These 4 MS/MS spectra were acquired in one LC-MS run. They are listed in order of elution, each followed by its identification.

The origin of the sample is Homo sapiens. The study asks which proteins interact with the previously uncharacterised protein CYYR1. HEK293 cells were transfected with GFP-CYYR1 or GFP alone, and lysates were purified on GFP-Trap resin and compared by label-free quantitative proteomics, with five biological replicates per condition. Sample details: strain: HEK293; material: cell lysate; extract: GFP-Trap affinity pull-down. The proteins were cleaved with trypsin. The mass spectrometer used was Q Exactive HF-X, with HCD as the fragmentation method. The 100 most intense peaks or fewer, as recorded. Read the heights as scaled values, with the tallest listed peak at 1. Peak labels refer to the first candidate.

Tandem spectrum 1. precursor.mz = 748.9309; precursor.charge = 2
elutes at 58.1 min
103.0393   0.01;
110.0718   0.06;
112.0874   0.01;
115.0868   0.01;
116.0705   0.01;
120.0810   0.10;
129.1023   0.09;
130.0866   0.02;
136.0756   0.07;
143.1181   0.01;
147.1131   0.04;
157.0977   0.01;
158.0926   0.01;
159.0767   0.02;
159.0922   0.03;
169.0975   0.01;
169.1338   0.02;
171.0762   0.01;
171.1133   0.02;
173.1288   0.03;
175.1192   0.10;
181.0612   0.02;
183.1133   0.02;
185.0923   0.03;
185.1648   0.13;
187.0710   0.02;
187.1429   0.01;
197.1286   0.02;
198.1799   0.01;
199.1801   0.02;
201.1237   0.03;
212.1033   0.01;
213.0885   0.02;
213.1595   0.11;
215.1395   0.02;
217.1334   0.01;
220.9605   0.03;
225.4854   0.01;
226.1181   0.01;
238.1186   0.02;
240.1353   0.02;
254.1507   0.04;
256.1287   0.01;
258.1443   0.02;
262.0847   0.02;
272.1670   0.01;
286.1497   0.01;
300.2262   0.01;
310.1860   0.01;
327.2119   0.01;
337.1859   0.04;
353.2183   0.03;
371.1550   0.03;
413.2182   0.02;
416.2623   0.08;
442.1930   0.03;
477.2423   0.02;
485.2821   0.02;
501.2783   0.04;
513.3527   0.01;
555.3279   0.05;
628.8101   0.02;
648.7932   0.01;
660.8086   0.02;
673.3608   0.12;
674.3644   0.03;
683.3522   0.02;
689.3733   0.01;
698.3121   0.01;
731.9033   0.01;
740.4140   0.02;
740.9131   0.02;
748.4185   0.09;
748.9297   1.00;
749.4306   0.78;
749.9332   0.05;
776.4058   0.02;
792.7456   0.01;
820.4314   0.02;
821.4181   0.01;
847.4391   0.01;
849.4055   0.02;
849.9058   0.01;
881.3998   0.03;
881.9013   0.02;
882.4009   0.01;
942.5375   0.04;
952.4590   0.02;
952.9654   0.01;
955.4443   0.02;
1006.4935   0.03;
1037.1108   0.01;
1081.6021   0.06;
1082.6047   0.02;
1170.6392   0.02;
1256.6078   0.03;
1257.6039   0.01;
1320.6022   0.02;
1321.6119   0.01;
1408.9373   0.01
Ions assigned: 112.0874 imm(R-NH3), 143.1181 a2, 158.0926 y1-NH3, 171.1133 b2, 175.1192 y1, 286.1497 y2-NH3, 310.1860 b3-NH3, 327.2119 b3, 416.2623 y3, 555.3279 b5, 740.4140 parent-NH3 2+, 740.9131 parent-NH3 2+ isotope, 748.9297 parent 2+, 749.4306 parent 2+ isotope, 749.9332 parent 2+ 2nd isotope, 942.5375 y8, 1081.6021 b10, 1082.6047 b10 isotope, 1170.6392 y10
Proposed peptides: {"LGRLDQAVLDLQR": "fairly confident"}
Modified residues: none; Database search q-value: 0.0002; Species: Homo sapiens; Residues the ladder does not order: L1-G2, L4-D5, Q6-D10, L11-Q12

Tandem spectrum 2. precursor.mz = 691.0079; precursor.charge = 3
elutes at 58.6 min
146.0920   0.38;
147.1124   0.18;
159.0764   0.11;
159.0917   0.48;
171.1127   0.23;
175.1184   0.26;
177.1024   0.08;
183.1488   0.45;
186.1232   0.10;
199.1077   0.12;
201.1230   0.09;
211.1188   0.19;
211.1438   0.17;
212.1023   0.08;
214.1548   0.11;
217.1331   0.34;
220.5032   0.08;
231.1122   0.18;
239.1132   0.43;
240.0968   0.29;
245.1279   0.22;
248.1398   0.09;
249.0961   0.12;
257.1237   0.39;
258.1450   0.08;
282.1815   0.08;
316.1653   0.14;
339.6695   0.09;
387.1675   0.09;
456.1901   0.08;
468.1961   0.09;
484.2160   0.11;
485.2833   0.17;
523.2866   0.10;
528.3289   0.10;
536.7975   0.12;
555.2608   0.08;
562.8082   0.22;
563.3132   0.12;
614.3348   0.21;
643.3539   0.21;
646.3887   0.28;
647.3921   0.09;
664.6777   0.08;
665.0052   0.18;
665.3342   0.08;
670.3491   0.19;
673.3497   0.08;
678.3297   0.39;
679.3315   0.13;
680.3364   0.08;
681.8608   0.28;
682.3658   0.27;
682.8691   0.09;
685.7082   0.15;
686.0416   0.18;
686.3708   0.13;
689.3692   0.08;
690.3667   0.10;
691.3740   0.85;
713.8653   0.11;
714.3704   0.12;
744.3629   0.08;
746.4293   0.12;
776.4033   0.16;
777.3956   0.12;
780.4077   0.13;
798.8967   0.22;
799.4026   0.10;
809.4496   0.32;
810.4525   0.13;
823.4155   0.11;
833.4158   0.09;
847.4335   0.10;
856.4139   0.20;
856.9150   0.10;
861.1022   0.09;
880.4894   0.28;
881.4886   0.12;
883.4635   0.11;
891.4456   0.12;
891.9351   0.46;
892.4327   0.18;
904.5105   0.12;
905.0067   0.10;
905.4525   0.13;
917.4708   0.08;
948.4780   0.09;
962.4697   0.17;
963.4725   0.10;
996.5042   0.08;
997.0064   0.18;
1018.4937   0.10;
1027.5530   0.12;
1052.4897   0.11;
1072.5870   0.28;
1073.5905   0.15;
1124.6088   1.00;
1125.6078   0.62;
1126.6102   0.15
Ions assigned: 147.1124 y1, 201.1230 a2, 316.1653 b5-H2O 2+, 339.6695 y6 2+, 468.1961 y4, 614.3348 y6-CH4SO, 678.3297 y6, 679.3315 y6 isotope, 680.3364 y6 2nd isotope, 777.3956 b6, 905.4525 b7, 962.4697 b8, 963.4725 b8 isotope
Proposed peptides: {"IDRYTQQGFGNLPICM(ox)AK": "fairly confident"}
Modified residues: oxidation on M16; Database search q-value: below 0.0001; Species: Homo sapiens; Residues the ladder does not order: I1-Q6, F9-L12, P13-I14, C15-A17

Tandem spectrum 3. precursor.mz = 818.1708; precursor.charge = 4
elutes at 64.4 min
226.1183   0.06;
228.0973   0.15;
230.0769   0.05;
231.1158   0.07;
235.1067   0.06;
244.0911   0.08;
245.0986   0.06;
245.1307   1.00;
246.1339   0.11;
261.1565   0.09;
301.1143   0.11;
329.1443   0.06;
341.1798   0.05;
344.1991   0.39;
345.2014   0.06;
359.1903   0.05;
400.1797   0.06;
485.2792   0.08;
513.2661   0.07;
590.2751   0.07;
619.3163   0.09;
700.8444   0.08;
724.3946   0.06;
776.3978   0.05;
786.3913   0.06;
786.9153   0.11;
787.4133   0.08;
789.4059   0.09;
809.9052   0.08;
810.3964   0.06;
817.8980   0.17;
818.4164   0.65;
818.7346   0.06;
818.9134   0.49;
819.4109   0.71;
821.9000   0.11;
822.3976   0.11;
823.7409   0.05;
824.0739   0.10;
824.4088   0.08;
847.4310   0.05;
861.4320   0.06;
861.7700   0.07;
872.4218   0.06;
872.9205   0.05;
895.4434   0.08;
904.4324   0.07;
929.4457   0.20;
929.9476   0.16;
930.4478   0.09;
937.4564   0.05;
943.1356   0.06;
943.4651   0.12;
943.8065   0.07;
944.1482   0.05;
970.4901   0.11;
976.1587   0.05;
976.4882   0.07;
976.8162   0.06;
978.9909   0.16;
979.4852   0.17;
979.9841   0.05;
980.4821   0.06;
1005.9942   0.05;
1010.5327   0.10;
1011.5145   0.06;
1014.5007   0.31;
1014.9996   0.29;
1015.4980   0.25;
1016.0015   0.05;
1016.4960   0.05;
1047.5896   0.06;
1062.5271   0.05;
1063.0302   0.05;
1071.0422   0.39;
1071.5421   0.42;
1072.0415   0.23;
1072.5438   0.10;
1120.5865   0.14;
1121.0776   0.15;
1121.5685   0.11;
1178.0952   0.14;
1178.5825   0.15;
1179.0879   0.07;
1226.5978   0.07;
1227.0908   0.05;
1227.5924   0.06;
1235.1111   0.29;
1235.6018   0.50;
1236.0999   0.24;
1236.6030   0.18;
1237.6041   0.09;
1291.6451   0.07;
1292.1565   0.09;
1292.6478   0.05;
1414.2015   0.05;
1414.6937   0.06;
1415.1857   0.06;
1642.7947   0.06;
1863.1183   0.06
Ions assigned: 230.0769 int ND, 231.1158 int MV, 244.0911 int QD, 245.1307 b2, 246.1339 b2 isotope, 261.1565 y2, 329.1443 int NDV, 341.1798 int PKD, 344.1991 b3, 345.2014 b3 isotope, 359.1903 int GSTI, 590.2751 y5, 789.4059 y7, 821.9000 y15 2+, 822.3976 y15 2+ isotope, 823.7409 y23 3+, 824.0739 y23 3+ isotope, 824.4088 y23 3+ 2nd isotope, 861.4320 y24 3+, 861.7700 y24 3+ isotope, 872.4218 y16 2+, 872.9205 y16 2+ isotope, 904.4324 y8, 929.4457 y17 2+, 929.9476 y17 2+ isotope, 930.4478 y17 2+ 2nd isotope, 943.1356 y27 3+, 943.4651 y27 3+ isotope, 943.8065 y27 3+ 2nd isotope, 944.1482 y27 3+ 3rd isotope, 976.1587 y28 3+, 976.4882 y28 3+ isotope, 976.8162 y28 3+ 2nd isotope, 978.9909 y18 2+, 979.4852 y18 2+ isotope, 979.9841 y18 2+ 2nd isotope, 980.4821 y18 2+ 3rd isotope, 1014.5007 y19 2+, 1014.9996 y19 2+ isotope, 1015.4980 y19 2+ 2nd isotope, 1016.0015 y19 2+ 3rd isotope, 1062.5271 y20-NH3 2+, 1063.0302 y20-NH3 2+ isotope, 1071.0422 y20 2+, 1071.5421 y20 2+ isotope, 1072.0415 y20 2+ 2nd isotope, 1072.5438 y20 2+ 3rd isotope, 1120.5865 y21 2+, 1178.0952 y22 2+, 1226.5978 y23-NH3 2+, 1227.0908 y23-NH3 2+ isotope, 1227.5924 y23-NH3 2+ 2nd isotope, 1235.1111 y23 2+, 1291.6451 y24 2+, 1292.1565 y24 2+ isotope, 1292.6478 y24 2+ 2nd isotope, 1414.2015 y27 2+, 1414.6937 y27 2+ isotope, 1415.1857 y27 2+ 2nd isotope, 1642.7947 y15
Proposed peptides: {"IMVVGSTINDVLAVNTPKDAAQQDAKAEENK": "confident"}
Modified residues: none; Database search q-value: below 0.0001; Species: Homo sapiens; Residues the ladder does not order: I1-M2, G5-T7, P17-Q23, A25-K26, A27-E29, N30-K31

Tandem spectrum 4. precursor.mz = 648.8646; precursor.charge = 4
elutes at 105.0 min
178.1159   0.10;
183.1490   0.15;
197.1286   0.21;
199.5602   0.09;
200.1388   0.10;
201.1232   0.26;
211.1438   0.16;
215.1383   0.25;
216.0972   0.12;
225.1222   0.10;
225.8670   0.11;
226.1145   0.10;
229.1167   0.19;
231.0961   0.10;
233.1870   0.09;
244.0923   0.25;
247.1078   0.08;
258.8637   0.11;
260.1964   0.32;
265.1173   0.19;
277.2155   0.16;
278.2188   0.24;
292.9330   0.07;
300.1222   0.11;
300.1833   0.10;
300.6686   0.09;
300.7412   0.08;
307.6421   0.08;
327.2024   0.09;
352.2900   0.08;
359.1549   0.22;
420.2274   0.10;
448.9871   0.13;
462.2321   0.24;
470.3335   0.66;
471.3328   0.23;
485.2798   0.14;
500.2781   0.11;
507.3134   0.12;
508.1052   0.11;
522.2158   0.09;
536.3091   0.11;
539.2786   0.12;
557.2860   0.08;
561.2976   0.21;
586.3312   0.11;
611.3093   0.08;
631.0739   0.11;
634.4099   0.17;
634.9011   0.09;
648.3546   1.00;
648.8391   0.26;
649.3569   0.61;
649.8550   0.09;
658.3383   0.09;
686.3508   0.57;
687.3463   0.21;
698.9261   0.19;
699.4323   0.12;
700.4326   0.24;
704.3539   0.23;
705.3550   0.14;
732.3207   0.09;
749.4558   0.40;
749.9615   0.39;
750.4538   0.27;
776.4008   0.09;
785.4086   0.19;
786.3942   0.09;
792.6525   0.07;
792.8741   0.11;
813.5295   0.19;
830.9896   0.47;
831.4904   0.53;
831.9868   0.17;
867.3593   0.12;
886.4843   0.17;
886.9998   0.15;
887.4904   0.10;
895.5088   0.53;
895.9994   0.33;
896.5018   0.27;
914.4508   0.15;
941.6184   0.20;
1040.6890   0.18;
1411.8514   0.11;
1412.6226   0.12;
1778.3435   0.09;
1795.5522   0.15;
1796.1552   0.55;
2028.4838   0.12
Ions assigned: 183.1490 int PL-CO, 197.1286 int VP, 201.1232 int VE-CO, 211.1438 int PL, 215.1383 a2, 225.1222 b2-H2O, 229.1167 int VE, 231.0961 int TE, 247.1078 int YT-H2O, 260.1964 y2, 265.1173 int YT, 327.2024 int QVV, 359.1549 int TEQ, 462.2321 int KEGF, 470.3335 y4, 471.3328 y4 isotope, 500.2781 b4, 522.2158 int YTEQ, 539.2786 b5-H2O, 557.2860 b5, 634.4099 y11 2+, 686.3508 b6-H2O, 698.9261 y12 2+, 699.4323 y12 2+ isotope, 700.4326 y6, 704.3539 b6, 705.3550 b6 isotope, 749.4558 y13 2+, 749.9615 y13 2+ isotope, 785.4086 b7-H2O, 786.3942 b7-NH3, 813.5295 y7, 830.9896 y14 2+, 831.4904 y14 2+ isotope, 831.9868 y14 2+ 2nd isotope, 886.9998 y15-NH3 2+, 895.5088 y15 2+, 914.4508 b8-H2O, 941.6184 y8, 1040.6890 y9
Proposed peptides: {"ELKEGFVEYTEQVVKLMVPLLK": "confident"}
Modified residues: none; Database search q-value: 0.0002; Species: Homo sapiens; Residues the ladder does not order: E1-E4, Q12-V13, M17-V18, P19-L20, L21-K22